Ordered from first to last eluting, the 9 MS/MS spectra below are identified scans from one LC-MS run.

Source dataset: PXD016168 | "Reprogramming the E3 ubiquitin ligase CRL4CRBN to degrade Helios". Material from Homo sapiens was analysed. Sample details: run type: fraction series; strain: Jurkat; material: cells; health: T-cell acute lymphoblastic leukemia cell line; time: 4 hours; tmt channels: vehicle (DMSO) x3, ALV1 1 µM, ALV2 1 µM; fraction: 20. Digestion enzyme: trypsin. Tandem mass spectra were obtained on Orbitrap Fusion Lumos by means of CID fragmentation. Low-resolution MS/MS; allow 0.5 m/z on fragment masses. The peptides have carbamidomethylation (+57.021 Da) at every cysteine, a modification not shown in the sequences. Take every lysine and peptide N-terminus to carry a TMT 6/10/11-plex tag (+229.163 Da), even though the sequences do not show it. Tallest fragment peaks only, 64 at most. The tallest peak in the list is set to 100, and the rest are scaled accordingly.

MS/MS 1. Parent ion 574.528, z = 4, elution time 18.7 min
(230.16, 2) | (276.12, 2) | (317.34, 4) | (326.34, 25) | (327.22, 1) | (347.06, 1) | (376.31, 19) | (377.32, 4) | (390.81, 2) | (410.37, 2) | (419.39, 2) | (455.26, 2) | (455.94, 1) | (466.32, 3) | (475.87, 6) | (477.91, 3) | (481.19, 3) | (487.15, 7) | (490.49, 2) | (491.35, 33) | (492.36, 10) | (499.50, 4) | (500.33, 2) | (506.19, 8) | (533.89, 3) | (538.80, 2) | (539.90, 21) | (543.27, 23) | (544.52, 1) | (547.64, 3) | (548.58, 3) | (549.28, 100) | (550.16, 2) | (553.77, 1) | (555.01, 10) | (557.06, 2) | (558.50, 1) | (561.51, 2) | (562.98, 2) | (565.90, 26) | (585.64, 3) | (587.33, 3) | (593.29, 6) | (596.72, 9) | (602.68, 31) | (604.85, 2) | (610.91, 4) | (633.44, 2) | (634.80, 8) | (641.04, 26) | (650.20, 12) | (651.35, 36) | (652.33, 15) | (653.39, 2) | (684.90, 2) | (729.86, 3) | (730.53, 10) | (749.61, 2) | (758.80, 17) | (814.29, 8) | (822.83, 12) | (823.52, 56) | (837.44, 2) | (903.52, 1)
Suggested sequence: VHTGERPYECGECDK - 99%
Molecular formula: C90[13C]8H153N25[15N]2O32S2; Bonds covered: 8 of 14; Protein match: Zinc finger protein 776 (ZNF776, Q68DI1); Species: Homo sapiens; Order not fixed by the main ion series: V1-H2, T3-R6, P7-E9
Interpreted peaks:
m/z 549.28: b12+++ or b3-H2O
m/z 651.35: y3
m/z 491.35: y2
m/z 602.68: b13+++
m/z 641.04: b9-H2O++ or b14+++
m/z 326.34: y3++
m/z 376.31: y1
m/z 758.80: b11++
m/z 652.33: y3 13C
m/z 822.83: b12++
m/z 650.20: b9++
m/z 555.01: y7-H2O++
m/z 492.36: y2 13C
m/z 814.29: b12-H2O++ or b12-NH3++
m/z 729.86: b10++
m/z 466.32: b2
m/z 455.26: b6++
m/z 419.39: y5++

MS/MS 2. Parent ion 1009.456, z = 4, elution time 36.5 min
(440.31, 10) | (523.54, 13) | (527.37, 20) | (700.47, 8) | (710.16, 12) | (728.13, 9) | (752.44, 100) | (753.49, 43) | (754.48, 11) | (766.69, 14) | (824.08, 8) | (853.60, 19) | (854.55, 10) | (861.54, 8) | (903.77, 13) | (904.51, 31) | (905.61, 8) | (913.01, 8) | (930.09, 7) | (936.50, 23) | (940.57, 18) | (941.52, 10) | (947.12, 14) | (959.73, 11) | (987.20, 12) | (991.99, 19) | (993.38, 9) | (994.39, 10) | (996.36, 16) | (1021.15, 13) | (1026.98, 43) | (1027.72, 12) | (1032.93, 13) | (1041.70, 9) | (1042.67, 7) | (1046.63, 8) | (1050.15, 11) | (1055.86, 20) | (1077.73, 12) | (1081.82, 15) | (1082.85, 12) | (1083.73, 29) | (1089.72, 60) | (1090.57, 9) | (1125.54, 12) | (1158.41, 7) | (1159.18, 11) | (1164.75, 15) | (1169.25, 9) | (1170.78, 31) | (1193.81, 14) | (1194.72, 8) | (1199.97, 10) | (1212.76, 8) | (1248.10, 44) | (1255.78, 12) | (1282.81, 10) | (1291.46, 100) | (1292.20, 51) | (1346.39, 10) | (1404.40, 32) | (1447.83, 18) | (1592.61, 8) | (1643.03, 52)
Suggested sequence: SHAASTTCPEQMDCSPTASSSASPGASTTSTPGASPAPR - 90%
Molecular formula: C158[13C]4H261N48[15N]O65S3; Bonds covered: 12 of 38; Protein match: Midnolin (MIDN, Q504T8); Species: Homo sapiens; Order not fixed by the main ion series: S1-C8, P9-Q11, M12-C14, P16-A18, S19-S23, P24-T28, P32-A34, P36-R39
Interpreted peaks:
m/z 1291.46: b23++
m/z 752.44: y8
m/z 753.49: y8 13C
m/z 527.37: y5
m/z 853.60: y9
m/z 940.57: y10
m/z 1081.82: b18++
m/z 947.12: b15++
m/z 523.54: b8++
m/z 903.77: b14++
m/z 440.31: y4
m/z 941.52: y10 13C
m/z 854.55: y9 13C
m/z 1041.70: y11
m/z 728.13: y16++
m/z 700.47: b11++
m/z 1042.67: y11 13C

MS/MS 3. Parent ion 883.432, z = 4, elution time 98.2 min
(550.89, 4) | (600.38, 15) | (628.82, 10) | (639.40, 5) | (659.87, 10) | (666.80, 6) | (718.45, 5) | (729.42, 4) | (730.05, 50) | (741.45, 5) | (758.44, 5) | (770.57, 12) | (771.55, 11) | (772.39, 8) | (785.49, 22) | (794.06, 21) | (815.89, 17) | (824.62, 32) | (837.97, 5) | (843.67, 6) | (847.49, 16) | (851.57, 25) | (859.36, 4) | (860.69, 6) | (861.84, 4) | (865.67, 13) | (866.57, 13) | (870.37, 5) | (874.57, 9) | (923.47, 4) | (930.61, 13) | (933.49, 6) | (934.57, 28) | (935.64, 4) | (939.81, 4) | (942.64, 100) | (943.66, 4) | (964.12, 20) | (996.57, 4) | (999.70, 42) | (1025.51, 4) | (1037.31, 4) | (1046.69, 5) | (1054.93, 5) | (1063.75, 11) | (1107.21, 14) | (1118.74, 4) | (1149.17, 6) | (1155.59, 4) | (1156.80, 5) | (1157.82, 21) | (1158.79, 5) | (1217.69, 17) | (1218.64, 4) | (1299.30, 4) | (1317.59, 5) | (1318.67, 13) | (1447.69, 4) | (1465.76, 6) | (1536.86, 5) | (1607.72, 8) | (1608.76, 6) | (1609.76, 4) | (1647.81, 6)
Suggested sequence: GSTGWESPSVTSQNPTVQPGGEHM[Oxidation]NSWAK - 90%
Molecular formula: C146[13C]8H234N40[15N]2O51S; Bonds covered: 11 of 28; Protein match: Trinucleotide repeat-containing gene 6C protein (TNRC6C, Q9HCJ0); Species: Homo sapiens; Order not fixed by the main ion series: G1-W5, P8-V10, P15-T16, P19-K29
Interpreted peaks:
m/z 942.64: y15++
m/z 730.05: y11++
m/z 999.70: y16++
m/z 824.62: b14++
m/z 934.57: b7
m/z 794.06: y12++
m/z 1157.82: y19++
m/z 964.12: b17-H2O++
m/z 1217.69: b10
m/z 847.49: b6
m/z 1107.21: y18++
m/z 1318.67: b11
m/z 1063.75: y17++
m/z 628.82: y15+++
m/z 659.87: b11++
m/z 1647.81: b14
m/z 843.67: y13++
m/z 718.45: b5
m/z 1218.64: b10 13C
m/z 923.47: b16++
m/z 935.64: b7 13C
m/z 1037.31: b18++
m/z 1299.30: y22++

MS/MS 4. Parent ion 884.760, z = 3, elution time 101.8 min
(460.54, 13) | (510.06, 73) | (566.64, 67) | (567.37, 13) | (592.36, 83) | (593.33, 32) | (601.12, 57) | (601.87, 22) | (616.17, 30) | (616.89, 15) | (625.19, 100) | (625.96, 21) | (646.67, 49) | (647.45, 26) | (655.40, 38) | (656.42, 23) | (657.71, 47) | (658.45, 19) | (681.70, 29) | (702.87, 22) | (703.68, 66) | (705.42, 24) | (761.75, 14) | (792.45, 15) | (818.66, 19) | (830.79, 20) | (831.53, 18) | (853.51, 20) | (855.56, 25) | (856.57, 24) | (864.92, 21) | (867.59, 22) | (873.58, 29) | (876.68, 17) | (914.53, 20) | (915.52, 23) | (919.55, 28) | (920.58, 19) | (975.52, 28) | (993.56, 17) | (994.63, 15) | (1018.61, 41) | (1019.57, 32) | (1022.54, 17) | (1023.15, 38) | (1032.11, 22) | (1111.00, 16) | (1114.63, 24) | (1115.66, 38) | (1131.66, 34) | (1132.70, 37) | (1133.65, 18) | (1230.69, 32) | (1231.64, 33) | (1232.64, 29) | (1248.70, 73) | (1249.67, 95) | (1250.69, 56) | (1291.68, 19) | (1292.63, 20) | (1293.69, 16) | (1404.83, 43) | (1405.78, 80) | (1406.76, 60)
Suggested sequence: ESEESQVICLPGTSNSIGTGDSR - 90%
Molecular formula: C104[13C]4H179N30[15N]O44S; Bonds covered: 9 of 22; Protein match: Centrosomal protein of 192 kDa (CEP192, Q8TEP8); Species: Homo sapiens; Order not fixed by the main ion series: E1-Q6, P11-T13, S14-N15, G18-R23
Interpreted peaks:
m/z 625.19: y13++
m/z 592.36: y6
m/z 1248.70: y13
m/z 1404.83: b10
m/z 1018.61: b7
m/z 1131.66: b8
m/z 593.33: y6 13C
m/z 1019.57: b7 13C
m/z 681.70: y14++
m/z 919.55: b6
m/z 705.42: y7
m/z 1114.63: b8-NH3
m/z 867.59: y17++
m/z 830.79: b13++
m/z 1291.68: b9
m/z 920.58: b6 13C
m/z 993.56: y10
m/z 792.45: y8
m/z 761.75: y15++
m/z 567.37: y12-H2O++

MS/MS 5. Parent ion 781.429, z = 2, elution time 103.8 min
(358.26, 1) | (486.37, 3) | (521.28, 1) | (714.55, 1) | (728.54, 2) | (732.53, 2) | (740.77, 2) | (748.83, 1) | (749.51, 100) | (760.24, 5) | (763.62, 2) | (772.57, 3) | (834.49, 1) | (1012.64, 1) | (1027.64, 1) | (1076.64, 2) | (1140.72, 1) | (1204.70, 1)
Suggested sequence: QLM[Oxidation]SELETLPR - 90%
Molecular formula: C64[13C]4H117N16[15N]O22S; Bonds covered: 3 of 10; Protein match: Coiled-coil domain-containing protein 22 (CCDC22, O60826); Species: Homo sapiens; Order not fixed by the main ion series: L2-E5, L6-E7, T8-R11
Interpreted peaks:
m/z 486.37: y4
m/z 772.57: precursor-H2O++
m/z 1076.64: b7
m/z 834.49: b5
m/z 358.26: b1

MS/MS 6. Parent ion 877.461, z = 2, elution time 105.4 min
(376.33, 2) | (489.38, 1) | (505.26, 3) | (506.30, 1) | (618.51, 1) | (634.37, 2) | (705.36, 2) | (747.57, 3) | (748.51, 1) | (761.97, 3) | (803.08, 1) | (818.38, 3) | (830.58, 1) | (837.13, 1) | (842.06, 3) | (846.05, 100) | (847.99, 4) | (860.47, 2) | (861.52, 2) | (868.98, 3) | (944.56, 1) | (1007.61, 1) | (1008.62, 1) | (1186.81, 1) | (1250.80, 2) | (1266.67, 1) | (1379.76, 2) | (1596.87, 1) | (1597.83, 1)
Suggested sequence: CDEILM[Oxidation]EEIK - 90%
Molecular formula: C69[13C]8H130N14[15N]2O25S2; Bonds covered: 6 of 9; Protein match: E3 ubiquitin-protein ligase BRE1A (RNF20, Q5VTR2); Species: Homo sapiens; Order not fixed by the main ion series: C1-D2, M6-E7
Interpreted peaks:
m/z 505.26: b2
m/z 860.47: b5
m/z 376.33: y1
m/z 634.37: b3
m/z 861.52: b5 13C
m/z 618.51: y3
m/z 489.38: y2
m/z 506.30: b2 13C

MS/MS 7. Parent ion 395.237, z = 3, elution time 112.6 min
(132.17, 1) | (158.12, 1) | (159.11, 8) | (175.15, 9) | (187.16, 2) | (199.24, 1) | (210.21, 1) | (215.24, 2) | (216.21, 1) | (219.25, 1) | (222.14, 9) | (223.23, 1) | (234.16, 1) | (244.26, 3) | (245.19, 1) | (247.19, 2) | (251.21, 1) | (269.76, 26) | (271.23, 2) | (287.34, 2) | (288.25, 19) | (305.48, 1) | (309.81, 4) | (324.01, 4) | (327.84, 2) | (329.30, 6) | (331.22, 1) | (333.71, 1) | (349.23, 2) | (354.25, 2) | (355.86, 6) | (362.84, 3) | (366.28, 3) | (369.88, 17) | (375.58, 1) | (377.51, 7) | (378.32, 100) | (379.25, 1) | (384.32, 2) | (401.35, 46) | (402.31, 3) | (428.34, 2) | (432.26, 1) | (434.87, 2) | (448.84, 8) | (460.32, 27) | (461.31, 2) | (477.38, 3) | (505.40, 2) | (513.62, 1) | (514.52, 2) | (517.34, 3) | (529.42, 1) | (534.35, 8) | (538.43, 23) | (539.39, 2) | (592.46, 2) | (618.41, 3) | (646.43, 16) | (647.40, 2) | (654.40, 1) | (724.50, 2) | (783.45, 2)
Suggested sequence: VMWHLLR - 99%
Molecular formula: C53[13C]4H91N14[15N]O10S; Bonds covered: 6 of 6; Protein match: F-box/LRR-repeat protein 12 (FBXL12, Q9NXK8); Species: Homo sapiens; Order not fixed by the main ion series: none
Interpreted peaks:
m/z 401.35: y3
m/z 460.32: b2
m/z 269.76: y4++
m/z 538.43: y4
m/z 288.25: y2
m/z 646.43: b3
m/z 175.15: y1
m/z 448.84: b5++
m/z 159.11: imm. W
m/z 329.30: b1
m/z 402.31: y3 13C
m/z 362.84: y5++
m/z 618.41: a3
m/z 647.40: b3 13C
m/z 539.39: y4 13C
m/z 428.34: y6++
m/z 461.31: b2 13C

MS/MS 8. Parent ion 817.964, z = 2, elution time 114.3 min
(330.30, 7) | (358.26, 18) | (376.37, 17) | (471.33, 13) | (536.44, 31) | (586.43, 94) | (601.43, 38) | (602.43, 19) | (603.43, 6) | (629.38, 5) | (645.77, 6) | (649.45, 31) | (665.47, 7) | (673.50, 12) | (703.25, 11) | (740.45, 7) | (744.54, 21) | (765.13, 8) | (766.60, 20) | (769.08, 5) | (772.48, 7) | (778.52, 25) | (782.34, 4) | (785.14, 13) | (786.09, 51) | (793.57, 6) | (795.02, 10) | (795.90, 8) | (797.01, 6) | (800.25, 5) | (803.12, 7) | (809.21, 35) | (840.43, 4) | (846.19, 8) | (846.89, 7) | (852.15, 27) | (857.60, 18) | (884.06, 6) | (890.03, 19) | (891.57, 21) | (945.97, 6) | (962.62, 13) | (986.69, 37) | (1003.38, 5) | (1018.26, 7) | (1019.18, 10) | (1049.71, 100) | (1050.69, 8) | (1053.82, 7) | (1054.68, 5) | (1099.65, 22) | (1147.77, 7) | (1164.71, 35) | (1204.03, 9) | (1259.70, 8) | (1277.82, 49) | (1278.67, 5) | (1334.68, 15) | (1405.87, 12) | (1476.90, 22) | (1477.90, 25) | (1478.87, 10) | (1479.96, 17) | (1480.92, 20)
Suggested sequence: QLDSALEICK - 99%
Molecular formula: C65[13C]8H125N15[15N]2O22S; Bonds covered: 9 of 9; Protein match: Coiled-coil domain-containing protein 18 (CCDC18, Q5T9S5); Species: Homo sapiens; Order not fixed by the main ion series: none
Interpreted peaks:
m/z 1049.71: y7
m/z 586.43: b3
m/z 1277.82: y9
m/z 986.69: b7
m/z 1164.71: y8
m/z 809.21: precursor-H2O++
m/z 649.45: y3
m/z 536.44: y2
m/z 778.52: y4
m/z 1099.65: b8
m/z 891.57: y5
m/z 744.54: b5
m/z 358.26: b1
m/z 857.60: b6
m/z 376.37: y1
m/z 962.62: y6
m/z 471.33: b2
m/z 673.50: b4
m/z 1259.70: b9
m/z 1050.69: y7 13C
m/z 330.30: a1
m/z 1147.77: y8-NH3
m/z 1278.67: y9 13C
m/z 840.43: b6-NH3

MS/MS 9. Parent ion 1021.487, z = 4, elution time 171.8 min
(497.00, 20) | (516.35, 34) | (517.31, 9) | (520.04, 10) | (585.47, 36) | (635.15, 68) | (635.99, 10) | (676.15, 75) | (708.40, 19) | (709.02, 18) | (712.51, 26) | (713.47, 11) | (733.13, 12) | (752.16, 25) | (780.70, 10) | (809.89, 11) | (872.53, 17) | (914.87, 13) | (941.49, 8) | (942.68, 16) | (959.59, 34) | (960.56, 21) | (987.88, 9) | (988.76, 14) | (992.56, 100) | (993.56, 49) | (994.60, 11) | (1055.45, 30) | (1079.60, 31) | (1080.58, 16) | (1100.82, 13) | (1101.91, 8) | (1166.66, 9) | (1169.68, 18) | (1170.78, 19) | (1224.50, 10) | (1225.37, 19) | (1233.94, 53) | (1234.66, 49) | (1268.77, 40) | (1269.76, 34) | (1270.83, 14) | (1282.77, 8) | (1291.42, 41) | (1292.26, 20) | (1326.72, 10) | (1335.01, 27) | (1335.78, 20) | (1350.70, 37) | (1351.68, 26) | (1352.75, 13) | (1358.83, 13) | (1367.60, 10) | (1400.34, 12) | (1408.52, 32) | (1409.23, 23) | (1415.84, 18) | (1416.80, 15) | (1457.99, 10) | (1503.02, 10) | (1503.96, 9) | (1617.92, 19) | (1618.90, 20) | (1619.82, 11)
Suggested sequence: SQAPVCSPLVFSDPLM[Oxidation]GPASASSSNPSSSPDDDSSK - 90%
Molecular formula: C165[13C]8H274N42[15N]2O65S2; Bonds covered: 15 of 35; Protein match: TBC1 domain family member 5 (TBC1D5, Q92609); Species: Homo sapiens; Order not fixed by the main ion series: S1-A3, P4-V5, P8-L9, P14-A19, S20-S24, P26-S27, P30-K36
Interpreted peaks:
m/z 992.56: y7
m/z 676.15: y11++
m/z 635.15: b10++
m/z 1233.94: y23++
m/z 993.56: y7 13C
m/z 1291.42: y24++
m/z 1268.77: b10
m/z 1350.70: y11
m/z 585.47: a4 or b9++
m/z 1269.76: b10 13C
m/z 959.59: b7
m/z 516.35: b3
m/z 1408.52: y26++
m/z 1079.60: y8
m/z 1335.01: y25++
m/z 712.51: b5
m/z 1351.68: y11 13C
m/z 960.56: b7 13C
m/z 497.00: y7++
m/z 1618.90: b13 13C
m/z 1170.78: b21-H2O++
m/z 1617.92: b13
m/z 1415.84: b11
m/z 1169.68: b9
m/z 872.53: b6
m/z 1080.58: y8 13C
m/z 942.68: y17++
m/z 1416.80: b11 13C
m/z 1100.82: b19++
m/z 733.13: y12++
m/z 713.47: b5 13C
m/z 1503.02: b28++
m/z 1457.99: y27++
m/z 1166.66: y9
m/z 517.31: b3 13C
m/z 941.49: b7-H2O